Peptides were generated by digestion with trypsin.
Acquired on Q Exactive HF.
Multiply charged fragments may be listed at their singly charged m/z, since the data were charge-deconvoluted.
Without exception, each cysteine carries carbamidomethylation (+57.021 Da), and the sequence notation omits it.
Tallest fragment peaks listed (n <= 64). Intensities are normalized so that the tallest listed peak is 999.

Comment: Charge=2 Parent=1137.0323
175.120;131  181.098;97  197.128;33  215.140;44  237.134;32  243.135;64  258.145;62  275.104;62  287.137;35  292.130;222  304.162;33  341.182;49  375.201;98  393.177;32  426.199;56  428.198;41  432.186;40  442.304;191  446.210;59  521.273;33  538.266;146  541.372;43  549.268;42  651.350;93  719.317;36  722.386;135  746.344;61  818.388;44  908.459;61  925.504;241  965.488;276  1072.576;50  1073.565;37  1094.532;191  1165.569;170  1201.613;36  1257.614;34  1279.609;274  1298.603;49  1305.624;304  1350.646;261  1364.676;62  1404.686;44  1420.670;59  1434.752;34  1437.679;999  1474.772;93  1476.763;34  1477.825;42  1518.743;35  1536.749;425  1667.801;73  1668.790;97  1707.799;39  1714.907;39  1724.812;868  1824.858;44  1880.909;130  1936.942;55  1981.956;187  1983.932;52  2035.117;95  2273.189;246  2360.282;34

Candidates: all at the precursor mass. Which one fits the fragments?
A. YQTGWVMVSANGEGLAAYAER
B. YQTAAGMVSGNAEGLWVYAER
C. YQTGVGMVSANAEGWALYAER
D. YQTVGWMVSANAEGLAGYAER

C fits best. A count of matched b and y ions gives 8 for A, 9 for B, 21 for C and 11 for D.

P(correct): 99%
Annotated peaks:
175.120 → y1
258.145 → internal TGV
275.104 → b2-NH3
287.137 → y2-NH3
292.130 → b2
304.162 → y2
375.201 → y3
393.177 → b3
432.186 → b4-H2O
521.273 → a5
538.266 → y4
549.268 → b5
651.350 → y5
719.317 → b7-H2O
722.386 → y6
818.388 → b8-H2O
908.459 → y7
965.488 → y8
1094.532 → y9
1165.569 → y10
1279.609 → y11
1350.646 → y12
1437.679 → y13
1518.743 → y14-H2O
1536.749 → y14
1667.801 → y15
1707.799 → y16-NH3
1724.812 → y16
1880.909 → y18
1981.956 → y19